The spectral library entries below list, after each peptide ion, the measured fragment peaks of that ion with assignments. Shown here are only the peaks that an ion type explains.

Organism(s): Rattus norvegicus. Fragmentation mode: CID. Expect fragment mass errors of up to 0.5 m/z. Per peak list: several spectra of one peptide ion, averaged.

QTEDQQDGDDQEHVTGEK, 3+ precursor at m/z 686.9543
434.2	10	y4
456.1	27	b4-H2O
521.8	42	y9(2+)
533.2	8	y5
607.9	100	y11(2+)
665.5	87	y12(2+)
713.3	7	b6-NH3
729.4	33	y13(2+)
793.5	23	y14(2+)
799.4	6	y7
827.3	24	b7-H2O
851.2	43	y15(2+)
915.3	22	y16(2+)
948.0	18	b17-H2O(2+)
Match confidence: 99%

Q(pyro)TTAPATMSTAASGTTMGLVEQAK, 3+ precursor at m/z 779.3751
367.1	5	b4-H2O
385.0	11	b4
475.3	6	y4
476.3	1	y4 M+1
574.3	2	y5
744.4	4	y7
745.4	1	y7 M+1
842.2	3	y17(2+)
892.4	4	y18(2+)
931.5	2	b20(2+)
967.4	5	y20-H2O(2+)
976.6	100	y9 or y20(2+)
Match confidence: 99%

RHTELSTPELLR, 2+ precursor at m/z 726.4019
277.2	17	b2-NH3
401.4	36	y3
524.3	28	b4
610.4	8	y5-NH3
627.5	16	y5
637.4	10	b5
717.5	100	p-H2O(2+)
807.4	15	b7-H2O
815.5	11	y7
825.4	19	b7
928.6	50	y8
929.6	17	y8 M+1
1034.4	8	b9-NH3
1051.5	56	b9
1052.6	21	b9 M+1
1057.5	11	y9
1140.6	9	y10-H2O
1158.6	34	y10
1159.7	16	y10 M+1
1164.6	15	b10
1277.6	35	b11
1295.6	54	y11
1296.6	29	y11 M+1
Match confidence: 99%